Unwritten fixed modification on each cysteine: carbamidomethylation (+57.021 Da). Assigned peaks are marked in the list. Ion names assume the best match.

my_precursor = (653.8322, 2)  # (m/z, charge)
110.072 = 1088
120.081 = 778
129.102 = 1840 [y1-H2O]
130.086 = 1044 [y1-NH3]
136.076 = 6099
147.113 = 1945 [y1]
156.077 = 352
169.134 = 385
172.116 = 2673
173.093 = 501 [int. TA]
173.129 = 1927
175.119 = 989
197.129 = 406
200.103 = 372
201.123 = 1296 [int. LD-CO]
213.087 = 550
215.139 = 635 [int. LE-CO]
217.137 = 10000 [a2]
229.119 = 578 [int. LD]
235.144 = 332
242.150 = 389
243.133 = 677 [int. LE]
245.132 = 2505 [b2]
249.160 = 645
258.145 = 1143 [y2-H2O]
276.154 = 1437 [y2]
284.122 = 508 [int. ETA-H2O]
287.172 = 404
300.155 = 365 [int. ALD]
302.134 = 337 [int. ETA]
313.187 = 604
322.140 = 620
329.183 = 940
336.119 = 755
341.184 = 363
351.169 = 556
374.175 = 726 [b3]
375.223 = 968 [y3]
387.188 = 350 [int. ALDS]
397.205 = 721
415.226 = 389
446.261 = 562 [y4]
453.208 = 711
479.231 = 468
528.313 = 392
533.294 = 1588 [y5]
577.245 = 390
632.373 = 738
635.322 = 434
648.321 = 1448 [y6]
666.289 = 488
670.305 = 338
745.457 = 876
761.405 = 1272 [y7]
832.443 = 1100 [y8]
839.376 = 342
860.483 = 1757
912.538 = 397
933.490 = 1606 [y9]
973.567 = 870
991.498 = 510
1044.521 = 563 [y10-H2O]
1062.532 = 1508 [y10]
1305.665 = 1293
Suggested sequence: MLETALDSAVEK
Chance of being right: 99%
Alternative assignments: none close
Modified residues: none; Calculated monoisotopic mass: 1305.6486 Da; Mass error: +0.9 ppm; Explained intensity: 53%; Bonds covered: 10 of 11; Residues whose order the peaks leave open: M1-L2

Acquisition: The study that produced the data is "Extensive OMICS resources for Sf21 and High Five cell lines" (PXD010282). The study's record names Spodoptera frugiperda and Trichoplusia ni. Enzymatic digestion was performed using trypsin. These are deconvoluted peaks, so an ion of higher charge, the precursor included, can appear at its 1+ m/z.